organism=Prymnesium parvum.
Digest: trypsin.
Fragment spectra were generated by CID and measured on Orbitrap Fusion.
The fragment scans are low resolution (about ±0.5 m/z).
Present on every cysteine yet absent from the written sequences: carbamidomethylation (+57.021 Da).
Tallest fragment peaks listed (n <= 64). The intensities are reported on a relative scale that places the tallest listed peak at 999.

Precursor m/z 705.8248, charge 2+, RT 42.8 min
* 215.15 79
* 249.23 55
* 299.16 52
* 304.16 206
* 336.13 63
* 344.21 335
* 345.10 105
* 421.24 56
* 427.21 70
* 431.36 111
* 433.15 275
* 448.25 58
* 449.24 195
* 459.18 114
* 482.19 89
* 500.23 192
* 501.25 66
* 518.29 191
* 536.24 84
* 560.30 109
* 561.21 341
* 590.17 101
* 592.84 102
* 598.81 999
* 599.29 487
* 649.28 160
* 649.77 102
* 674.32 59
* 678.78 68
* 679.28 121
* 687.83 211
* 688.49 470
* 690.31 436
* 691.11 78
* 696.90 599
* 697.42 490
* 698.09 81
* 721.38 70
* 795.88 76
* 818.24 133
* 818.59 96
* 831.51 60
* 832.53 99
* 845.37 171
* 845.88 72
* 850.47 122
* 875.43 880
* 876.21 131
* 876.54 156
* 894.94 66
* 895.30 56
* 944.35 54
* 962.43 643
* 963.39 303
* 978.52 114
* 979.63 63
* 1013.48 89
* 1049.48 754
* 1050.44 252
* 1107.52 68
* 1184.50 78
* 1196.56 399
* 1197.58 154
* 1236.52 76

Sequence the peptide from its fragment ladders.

With m/z 705.8248 and charge 2+, the precursor has a neutral mass of 1409.635 Da.

From the C-terminus, the y series, with water plus one proton (19.018) as its origin:
y2 304.16: +285.14 = a gap consistent with E + R, or V + W
y3 433.15: +128.99 = E
y4 561.21: +128.06 = K/Q
y5 690.31: +129.10 = E
y6 818.24: +127.93 = K/Q
y7 875.43: +57.19 = G
y8 962.43: +87.00 = S
y9 1049.48: +87.05 = S
y10 1196.56: +147.08 = F
Going from the last y ion to the whole peptide (MH+): 214.08 = a gap consistent with D + V, or L/I + T

Take a proton (1.007) as the start and read the b series from the N-terminus:
b2 215.15: +214.14 = a gap consistent with D + V, or L/I + T
b4 449.24: +234.09 = a gap consistent with A + Y, or F + S, or H + P, or M(+15.99) + S
b5 536.24: +87.00 = S
b7 721.38: +185.14 = a gap consistent with A + N, or G + K/Q
b8 850.47: +129.09 = E
b9 978.52: +128.05 = K/Q
b10 1107.52: +129.00 = E
b11 1236.52: +129.00 = E
Step from the last b ion to MH+ less water: 156.11 = R

Putting the steps together: <gap 214.14>FSSG(K/Q)E(K/Q)EER. This is not a full sequence.

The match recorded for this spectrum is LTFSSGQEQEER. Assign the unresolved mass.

- LT: calculated 214.132, observed 214.14
Calculated mass 1409.642 Da; observed 1409.635 Da.

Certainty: 99%
Interpreted peaks:
* 215.15 = b2
* 304.16 = y2
* 344.21 = b3-H2O
* 421.24 = a4
* 431.36 = b4-H2O
* 433.15 = y3
* 449.24 = b4
* 482.19 = y8^2+
* 518.29 = b5-H2O
* 536.24 = b5
* 561.21 = y4
* 598.81 = y10^2+
* 649.28 = y11^2+
* 690.31 = y5
* 691.11 = y5 iso1
* 696.90 = prec-H2O^2+
* 721.38 = b7
* 818.24 = y6
* 850.47 = b8
* 875.43 = y7
* 944.35 = y8-H2O
* 962.43 = y8
* 963.39 = y8 iso1
* 978.52 = b9
* 979.63 = b9 iso1
* 1049.48 = y9
* 1050.44 = y9 iso1
* 1107.52 = b10
* 1196.56 = y10
* 1197.58 = y10 iso1
* 1236.52 = b11